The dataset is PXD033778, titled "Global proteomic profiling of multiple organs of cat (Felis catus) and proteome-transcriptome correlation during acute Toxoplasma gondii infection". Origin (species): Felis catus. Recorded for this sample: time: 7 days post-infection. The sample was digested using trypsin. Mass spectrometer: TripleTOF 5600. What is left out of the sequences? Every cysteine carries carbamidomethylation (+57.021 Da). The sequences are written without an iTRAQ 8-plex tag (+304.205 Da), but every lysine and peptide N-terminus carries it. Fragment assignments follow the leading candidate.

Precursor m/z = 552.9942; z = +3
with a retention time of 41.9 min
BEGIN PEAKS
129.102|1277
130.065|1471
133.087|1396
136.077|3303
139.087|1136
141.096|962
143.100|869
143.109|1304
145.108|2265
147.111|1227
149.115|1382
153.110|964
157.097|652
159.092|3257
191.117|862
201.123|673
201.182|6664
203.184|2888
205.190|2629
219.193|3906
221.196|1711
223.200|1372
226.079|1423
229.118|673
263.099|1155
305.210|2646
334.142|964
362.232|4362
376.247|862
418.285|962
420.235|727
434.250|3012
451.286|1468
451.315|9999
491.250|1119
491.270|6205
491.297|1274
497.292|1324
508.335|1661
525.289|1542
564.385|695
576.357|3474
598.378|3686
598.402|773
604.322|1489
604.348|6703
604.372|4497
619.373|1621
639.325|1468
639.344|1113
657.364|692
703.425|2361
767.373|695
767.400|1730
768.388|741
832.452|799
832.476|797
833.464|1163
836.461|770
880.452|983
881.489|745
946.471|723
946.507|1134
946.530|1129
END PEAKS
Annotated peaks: 451.315 = y(1); 491.270 = b(2); 604.372 = b(3); 598.378 = y(2); 576.357 = a(3); 434.250 = b(1); 305.210 = whole tag; 703.425 = b(4); 946.507 = b(6); 832.476 = b(5)
Putative IDs:
- EGIVENLFK 99%
PTMs: only the fixed ones
Elemental formula: C62[13C]14H125N17[15N]2O21
Precursor error: -6.0 ppm
Matched intensity: 31%
Organism: Felis catus
Observed mass: 1655.961 Da
Residues the ladder does not order: none